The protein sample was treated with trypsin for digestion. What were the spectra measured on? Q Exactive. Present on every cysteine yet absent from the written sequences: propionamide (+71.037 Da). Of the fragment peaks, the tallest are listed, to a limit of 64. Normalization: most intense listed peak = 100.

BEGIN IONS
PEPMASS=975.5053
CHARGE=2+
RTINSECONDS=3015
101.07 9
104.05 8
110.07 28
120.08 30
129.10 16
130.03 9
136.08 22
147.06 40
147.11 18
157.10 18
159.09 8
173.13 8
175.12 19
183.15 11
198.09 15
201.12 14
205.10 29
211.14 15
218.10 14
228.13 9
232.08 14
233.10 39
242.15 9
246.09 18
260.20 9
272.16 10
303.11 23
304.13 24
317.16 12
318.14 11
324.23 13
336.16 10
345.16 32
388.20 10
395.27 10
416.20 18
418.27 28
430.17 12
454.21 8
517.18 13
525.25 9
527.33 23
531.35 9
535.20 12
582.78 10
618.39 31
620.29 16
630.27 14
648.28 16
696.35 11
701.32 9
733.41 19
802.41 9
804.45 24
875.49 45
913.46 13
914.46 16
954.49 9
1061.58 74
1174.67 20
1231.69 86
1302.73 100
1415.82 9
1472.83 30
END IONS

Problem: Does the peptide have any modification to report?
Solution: No reportable modification.

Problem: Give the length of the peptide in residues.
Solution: A total of 20 residues.

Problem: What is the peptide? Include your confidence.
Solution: TMACGIAGLSVAADSLSAIK
Confidence: very high, 99%
Alternatives: none in contention

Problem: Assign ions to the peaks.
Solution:
y14 1302.73
y13 1231.69
y11 1061.58
y9 875.49
b2 233.10
int CGI 345.16
y6 618.39
y16 1472.83
a2 205.10
y4 418.27
y8 804.45
b3 304.13
int ACG 303.11
y12 1174.67
y7 733.41
int AC 246.09
int ACGI 416.20
y1 147.11
y1-H2O 129.10
a6 620.29
b6 648.28
int AC-CO 218.10
b6-H2O 630.27
int CG 232.08
int LS 201.12
b5 535.20
int LSA 272.16
y5 531.35
y15 1415.82
y2 260.20
int GIA 242.15
b7-H2O 701.32
immonium M 104.05
int LS-CO 173.13

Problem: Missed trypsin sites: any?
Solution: None were missed.

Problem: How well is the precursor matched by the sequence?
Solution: Theoretical m/z = 975.5054, thus error = -0.1 ppm.

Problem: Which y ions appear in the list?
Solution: y1, y2, y4, y5, y6, y7, y8, y9, y11, y12, y13, y14, y15 and y16.